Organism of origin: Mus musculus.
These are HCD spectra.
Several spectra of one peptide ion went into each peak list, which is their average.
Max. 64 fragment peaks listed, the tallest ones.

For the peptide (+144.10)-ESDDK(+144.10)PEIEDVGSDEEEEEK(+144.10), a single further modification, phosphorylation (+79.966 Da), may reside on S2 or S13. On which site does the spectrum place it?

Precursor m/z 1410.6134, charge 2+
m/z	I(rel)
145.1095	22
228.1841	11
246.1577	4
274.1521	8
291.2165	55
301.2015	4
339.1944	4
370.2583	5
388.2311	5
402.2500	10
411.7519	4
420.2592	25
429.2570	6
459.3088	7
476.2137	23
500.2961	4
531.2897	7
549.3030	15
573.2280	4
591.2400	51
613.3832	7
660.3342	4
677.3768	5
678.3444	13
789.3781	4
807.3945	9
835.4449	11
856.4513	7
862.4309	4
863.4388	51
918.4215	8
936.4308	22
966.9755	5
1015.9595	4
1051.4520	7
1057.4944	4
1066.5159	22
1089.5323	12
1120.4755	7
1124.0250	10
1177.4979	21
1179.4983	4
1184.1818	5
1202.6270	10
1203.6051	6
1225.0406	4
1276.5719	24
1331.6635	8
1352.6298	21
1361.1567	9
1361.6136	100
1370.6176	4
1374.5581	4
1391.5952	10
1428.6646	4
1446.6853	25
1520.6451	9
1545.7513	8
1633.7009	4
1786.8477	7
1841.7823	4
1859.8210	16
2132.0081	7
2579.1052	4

It is S13, and not S2, that fits b4+ at 591.2400, b5+ at 863.4388 and b10+ at 1446.6853. With the modification at S13, the peptide reads (+144.10)-ESDDK(+144.10)PEIEDVGS(+79.97)DEEEEEK(+144.10).

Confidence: 0.99
Explained peaks: 145.11 [tag ion]; 246.16 [a1+]; 274.15 [b1+]; 291.22 [y1+]; 370.26 [K(+144.10)P internal]; 388.23 [DK(+144.10) internal]; 402.25 [y2-H2O+]; 420.26 [y2+]; 476.21 [b3+]; 531.29 [y3-H2O+]; 549.30 [y3+]; 573.23 [b4-H2O+]; 591.24 [b4+]; 660.33 [y4-H2O+]; 678.34 [y4+]; 789.38 [y5-H2O+]; 807.39 [y5+]; 835.44 [a5+]; 863.44 [b5+]; 918.42 [y6-H2O+]; 936.43 [y6+]; 1051.45 [y7+]; 1066.52 [y16-H3PO4++]; 1089.53 [b7+]; 1120.48 [y8-H3PO4+]; 1124.03 [y17-H3PO4++]; 1177.50 [y9-H3PO4+]; 1202.63 [b8+]; 1276.57 [y10-H3PO4+]; 1331.66 [b9+]; 1374.56 [y10+]; 1391.60 [y11-H3PO4+]; 1428.66 [b10-H2O+]; 1446.69 [b10+]; 1520.65 [y12-H3PO4+]; 1545.75 [b11+]; 1786.85 [b14-H3PO4+]; 1859.82 [y15-H3PO4+]; 2132.01 [y16-H3PO4+]